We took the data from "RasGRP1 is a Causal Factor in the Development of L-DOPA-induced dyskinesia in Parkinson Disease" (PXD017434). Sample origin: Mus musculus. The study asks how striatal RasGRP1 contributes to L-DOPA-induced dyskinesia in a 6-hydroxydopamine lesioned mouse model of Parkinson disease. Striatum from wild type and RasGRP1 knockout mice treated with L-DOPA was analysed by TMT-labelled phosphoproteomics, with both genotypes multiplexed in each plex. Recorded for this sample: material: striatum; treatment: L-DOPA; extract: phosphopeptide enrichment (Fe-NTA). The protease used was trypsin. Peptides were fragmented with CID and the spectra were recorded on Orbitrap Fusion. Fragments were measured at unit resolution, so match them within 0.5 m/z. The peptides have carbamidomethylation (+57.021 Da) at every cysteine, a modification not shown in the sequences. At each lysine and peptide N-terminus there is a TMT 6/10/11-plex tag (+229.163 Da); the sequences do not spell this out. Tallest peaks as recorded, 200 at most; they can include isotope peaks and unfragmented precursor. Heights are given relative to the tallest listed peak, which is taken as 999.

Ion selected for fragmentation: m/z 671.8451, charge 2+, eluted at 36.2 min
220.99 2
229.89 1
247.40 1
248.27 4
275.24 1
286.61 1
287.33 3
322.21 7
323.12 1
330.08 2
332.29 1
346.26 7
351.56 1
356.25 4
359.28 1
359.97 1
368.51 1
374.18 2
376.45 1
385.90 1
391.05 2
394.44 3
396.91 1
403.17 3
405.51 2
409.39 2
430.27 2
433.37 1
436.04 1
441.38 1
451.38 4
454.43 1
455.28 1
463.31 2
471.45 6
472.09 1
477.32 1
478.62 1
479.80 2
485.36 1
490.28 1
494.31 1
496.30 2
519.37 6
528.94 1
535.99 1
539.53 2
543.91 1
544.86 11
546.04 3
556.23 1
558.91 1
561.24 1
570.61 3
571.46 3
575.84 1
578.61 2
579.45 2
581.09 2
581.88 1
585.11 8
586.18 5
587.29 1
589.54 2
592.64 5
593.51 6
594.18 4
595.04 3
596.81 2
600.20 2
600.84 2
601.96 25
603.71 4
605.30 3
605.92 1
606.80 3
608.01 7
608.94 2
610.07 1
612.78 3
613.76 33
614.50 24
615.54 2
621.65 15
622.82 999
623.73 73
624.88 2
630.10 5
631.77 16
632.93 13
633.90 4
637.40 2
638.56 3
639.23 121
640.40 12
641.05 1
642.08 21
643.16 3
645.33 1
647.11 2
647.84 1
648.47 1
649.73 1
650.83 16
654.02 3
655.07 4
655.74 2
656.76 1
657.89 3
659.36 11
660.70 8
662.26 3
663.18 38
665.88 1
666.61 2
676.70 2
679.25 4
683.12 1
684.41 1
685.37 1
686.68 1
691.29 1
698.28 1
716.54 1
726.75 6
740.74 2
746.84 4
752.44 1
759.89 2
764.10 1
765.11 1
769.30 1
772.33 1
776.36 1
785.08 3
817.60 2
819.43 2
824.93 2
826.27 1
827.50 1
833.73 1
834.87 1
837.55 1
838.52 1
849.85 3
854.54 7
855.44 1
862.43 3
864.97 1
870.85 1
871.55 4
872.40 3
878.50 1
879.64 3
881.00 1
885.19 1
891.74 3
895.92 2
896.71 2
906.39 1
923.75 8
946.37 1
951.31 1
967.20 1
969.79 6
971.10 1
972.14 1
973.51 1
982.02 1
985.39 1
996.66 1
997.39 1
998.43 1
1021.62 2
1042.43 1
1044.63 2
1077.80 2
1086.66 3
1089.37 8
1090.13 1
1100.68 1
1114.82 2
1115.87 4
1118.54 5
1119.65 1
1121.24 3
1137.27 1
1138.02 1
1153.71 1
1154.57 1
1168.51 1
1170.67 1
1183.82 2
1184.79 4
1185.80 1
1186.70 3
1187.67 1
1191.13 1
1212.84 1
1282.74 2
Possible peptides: {"GS[+79.9663]PVRQSFR": "45%", "GSPVRQS[+79.9663]FR": "15%"}
The peaks do not settle the modification site.
Measured neutral mass: 1341.676 Da
Matched peaks under the best match:
622.82 → precursor-H3PO4++